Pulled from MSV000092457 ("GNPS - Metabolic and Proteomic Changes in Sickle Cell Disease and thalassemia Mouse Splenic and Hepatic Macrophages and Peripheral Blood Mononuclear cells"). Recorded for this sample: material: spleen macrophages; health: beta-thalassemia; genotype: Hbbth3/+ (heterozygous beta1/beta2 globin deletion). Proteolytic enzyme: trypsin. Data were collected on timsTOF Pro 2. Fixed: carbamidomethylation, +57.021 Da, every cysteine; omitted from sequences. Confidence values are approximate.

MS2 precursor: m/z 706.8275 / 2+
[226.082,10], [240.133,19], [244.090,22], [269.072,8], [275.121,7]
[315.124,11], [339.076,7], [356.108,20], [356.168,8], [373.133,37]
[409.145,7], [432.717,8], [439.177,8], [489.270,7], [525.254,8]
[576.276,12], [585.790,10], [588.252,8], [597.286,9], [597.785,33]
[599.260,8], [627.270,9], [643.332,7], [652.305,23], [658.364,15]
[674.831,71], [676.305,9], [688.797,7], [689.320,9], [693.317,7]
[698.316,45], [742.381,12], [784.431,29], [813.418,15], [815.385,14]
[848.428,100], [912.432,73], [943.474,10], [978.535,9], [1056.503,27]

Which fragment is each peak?
588.252: y4, 815.385: y6, 912.432: y7, 244.090: b2, 373.133: b3, 848.428: y7-CH4SO, 576.276: y9-H2O^2, 226.082: b2-H2O, 356.108: b3-NH3, 674.831: parent-CH4SO^2, 698.316: parent-NH3^2

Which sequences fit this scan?
NEEKPVQM(ox)M(ox)FK
Assignment confidence: 99%
Probably mixed in: AFHNEAQVNPER [z=2] - 599.260: b5, 742.381: y6, 813.418: y7, 1056.503: y9